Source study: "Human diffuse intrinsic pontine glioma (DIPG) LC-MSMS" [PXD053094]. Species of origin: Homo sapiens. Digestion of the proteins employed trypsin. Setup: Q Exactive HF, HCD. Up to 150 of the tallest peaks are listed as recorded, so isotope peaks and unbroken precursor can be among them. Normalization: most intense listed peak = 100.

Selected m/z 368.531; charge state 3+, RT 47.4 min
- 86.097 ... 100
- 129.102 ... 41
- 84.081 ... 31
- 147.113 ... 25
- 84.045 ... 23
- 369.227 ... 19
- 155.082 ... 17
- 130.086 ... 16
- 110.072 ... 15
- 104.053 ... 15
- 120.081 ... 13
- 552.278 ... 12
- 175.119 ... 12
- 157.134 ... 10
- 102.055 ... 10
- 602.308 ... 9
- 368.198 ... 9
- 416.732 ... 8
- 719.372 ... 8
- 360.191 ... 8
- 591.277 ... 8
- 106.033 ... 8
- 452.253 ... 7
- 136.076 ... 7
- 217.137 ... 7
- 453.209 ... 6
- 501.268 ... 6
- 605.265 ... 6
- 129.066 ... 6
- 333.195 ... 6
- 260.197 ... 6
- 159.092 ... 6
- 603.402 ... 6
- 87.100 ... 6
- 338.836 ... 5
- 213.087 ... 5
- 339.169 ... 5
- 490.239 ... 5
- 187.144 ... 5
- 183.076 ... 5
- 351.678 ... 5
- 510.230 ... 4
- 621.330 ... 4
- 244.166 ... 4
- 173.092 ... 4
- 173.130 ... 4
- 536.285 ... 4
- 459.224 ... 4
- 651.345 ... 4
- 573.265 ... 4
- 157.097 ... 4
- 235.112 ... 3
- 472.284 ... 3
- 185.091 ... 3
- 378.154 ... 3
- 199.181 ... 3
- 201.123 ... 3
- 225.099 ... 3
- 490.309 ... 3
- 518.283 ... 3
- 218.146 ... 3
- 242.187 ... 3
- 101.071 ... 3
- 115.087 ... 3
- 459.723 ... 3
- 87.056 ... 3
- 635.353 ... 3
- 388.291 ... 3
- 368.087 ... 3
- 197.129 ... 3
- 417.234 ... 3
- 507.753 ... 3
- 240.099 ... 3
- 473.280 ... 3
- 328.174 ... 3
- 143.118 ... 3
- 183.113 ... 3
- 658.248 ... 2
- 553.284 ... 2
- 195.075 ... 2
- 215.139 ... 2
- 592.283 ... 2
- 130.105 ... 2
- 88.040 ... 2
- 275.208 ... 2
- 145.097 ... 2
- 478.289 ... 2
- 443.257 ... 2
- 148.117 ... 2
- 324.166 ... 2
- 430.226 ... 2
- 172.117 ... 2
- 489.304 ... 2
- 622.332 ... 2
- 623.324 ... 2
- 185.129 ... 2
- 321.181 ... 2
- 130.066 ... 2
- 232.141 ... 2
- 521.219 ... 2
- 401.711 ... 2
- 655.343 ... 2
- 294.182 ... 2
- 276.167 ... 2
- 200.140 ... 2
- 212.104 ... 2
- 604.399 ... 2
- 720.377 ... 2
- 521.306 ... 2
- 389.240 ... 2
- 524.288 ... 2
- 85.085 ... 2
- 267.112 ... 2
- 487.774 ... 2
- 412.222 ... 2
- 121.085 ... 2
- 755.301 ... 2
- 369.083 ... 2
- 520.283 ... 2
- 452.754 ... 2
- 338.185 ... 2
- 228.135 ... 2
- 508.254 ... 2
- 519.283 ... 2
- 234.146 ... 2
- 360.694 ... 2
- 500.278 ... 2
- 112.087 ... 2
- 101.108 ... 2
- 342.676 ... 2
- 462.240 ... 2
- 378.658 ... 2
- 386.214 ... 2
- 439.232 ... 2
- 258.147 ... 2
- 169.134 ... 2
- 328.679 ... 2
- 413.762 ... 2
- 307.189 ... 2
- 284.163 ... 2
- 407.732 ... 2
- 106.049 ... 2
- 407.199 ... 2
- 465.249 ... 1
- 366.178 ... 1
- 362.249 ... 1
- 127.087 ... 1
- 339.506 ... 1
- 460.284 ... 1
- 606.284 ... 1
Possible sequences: {"EAALKEEWK": "near certain"}
Modified residues: none
Calculated monoisotopic mass: 1102.5659 Da
Explained intensity: 44%
Source protein: Zinc finger protein 609 (ZNF609, O15014)
Residues: 1033-1041
Species: Homo sapiens
Order not shown by the fragments: none
Ion assignments:
147.11 y_1
333.20 y_2
462.24 y_3
591.28 y_4
719.37 y_5
360.19 y_5++
416.73 y_6++
452.25 y_7++
487.77 y_8++
129.10 y_1-H2O
130.09 y_1-NH3
573.27 y_4-H2O
351.68 y_5-NH3++
407.73 y_6-H2O++
183.08 b_2-H2O
102.06 a_1
173.09 a_2
84.05 E-H2O immonium
84.08 K-NH3 immonium
86.10 L/I immonium
101.11 K immonium
159.09 W immonium
85.09 K-NH3 immonium 13C
87.10 L/I immonium 13C
130.11 y_1-H2O 13C
148.12 y_1 13C
360.69 y_5++ 13C
417.23 y_6++ 13C
452.75 y_7++ 13C
592.28 y_4 13C
720.38 y_5 13C